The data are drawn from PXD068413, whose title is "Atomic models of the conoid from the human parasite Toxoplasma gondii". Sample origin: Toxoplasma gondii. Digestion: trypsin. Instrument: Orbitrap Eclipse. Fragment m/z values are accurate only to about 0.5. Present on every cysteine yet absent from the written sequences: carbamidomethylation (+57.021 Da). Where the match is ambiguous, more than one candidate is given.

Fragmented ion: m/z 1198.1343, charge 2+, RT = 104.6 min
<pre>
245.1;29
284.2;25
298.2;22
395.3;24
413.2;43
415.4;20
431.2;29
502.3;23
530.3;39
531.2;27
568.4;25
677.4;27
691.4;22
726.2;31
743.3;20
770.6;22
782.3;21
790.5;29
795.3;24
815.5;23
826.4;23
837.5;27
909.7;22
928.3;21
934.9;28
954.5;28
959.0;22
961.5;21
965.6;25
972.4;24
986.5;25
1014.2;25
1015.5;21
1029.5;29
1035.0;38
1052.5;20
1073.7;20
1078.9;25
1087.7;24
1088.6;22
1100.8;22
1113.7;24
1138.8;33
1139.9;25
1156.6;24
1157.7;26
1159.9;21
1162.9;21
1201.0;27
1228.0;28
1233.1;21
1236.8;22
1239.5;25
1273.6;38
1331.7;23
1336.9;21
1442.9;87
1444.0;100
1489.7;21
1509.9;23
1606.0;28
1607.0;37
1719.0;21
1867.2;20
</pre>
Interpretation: M(+15.99)PSVVFLYPSASATLGQVAEAIK
Chance of being right: 99%
Competing matches: none
PTMs: oxidation on M1; Formula: C109H175N25O33S; Theoretical neutral mass: 2394.2505 Da; Mass error: +1.5 ppm; Matched intensity: 24%; Source protein: Rhoptry kinase family protein ROP40 (Incomplete catalytic triad) (ROP40, S8G8N6); Protein positions: 319-341; Residues the ladder does not order: M1-P2, S3-V4, P9-S12, T14-L15, G16-K23
Peak identities: 1442.9 [y15], 413.2 [b4-H2O], 530.3 [b5], 790.5 [b7], 1029.5 [y10], 431.2 [b4], 245.1 [b2], 1606.0 [y16], 677.4 [b6], 815.5 [y8], 502.3 [a5], 1100.8 [y11], 1719.0 [y17]